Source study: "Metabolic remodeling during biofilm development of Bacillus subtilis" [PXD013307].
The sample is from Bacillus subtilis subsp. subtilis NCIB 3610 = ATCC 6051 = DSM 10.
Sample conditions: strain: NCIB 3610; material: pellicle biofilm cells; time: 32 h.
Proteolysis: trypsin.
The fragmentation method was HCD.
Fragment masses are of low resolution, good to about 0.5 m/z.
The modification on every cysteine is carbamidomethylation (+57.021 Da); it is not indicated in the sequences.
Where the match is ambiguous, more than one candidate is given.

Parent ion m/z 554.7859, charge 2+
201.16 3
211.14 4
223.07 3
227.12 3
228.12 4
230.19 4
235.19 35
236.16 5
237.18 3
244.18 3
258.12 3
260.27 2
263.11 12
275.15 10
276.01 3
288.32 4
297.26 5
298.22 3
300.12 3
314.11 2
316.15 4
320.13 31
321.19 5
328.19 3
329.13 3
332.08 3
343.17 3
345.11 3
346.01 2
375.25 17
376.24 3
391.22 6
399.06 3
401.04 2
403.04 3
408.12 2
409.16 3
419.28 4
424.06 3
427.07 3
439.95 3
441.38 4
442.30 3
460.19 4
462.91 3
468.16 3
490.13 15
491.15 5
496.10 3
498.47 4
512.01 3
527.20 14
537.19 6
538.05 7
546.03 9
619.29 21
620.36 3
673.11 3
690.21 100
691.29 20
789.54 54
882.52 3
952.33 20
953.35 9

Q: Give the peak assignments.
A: y6 = 690.21, y7 = 789.54, b3 = 320.13, y5 or b6 = 619.29, y8 = 952.33, y6 13C = 691.29, y3 = 375.25, y4 or b5 = 490.13, p-H2O++ = 546.03, y8 13C = 953.35, a4 = 391.22, y2 = 288.32, b4 = 419.28, y3 13C = 376.24

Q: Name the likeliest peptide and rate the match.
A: {"GVYVAEDSIR": 0.99}

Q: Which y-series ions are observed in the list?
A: y2, y3, y6, y7 and y8.